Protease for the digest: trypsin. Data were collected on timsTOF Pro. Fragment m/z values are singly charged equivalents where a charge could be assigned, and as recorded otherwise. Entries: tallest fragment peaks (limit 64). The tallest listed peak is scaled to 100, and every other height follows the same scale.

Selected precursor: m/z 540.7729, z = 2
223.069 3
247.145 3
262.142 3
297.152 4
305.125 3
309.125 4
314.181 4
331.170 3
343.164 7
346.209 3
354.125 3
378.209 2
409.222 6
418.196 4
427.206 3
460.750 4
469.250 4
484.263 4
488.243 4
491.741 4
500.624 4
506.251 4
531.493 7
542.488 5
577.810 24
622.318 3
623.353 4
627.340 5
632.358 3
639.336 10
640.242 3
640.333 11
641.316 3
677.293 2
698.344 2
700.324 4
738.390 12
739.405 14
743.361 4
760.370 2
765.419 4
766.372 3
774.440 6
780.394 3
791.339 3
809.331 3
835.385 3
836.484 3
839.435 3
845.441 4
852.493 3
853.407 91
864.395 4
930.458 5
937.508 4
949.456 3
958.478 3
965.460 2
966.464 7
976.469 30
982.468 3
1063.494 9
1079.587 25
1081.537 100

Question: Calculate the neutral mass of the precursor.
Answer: 1079.531 Da [(m/z − 1.00728) × 2].

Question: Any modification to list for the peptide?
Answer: Yep: hydroxyisobutyrylation on K5.

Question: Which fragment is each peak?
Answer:
- b3, 343.164
- y3, 409.222
- y6-H2O++, 418.196
- y6++, 427.206
- y4, 623.353
- y5, 738.390
- b6, 743.361
- y6-H2O, 835.385
- y6, 853.407
- y7-NH3, 949.456

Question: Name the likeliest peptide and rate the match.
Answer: NLDDK[hydroxyisobutyryl]AYR 90%

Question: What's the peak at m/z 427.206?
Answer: The ion y6++ gives the peak at m/z 427.206; it corresponds to the last 6 residues (DDKAYR), charge 2+.

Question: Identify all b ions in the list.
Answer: b3 and b6.

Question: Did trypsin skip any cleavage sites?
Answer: No missed sites.

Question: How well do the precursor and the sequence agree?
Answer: theoretical_mz=540.7696; error=+6.0 ppm.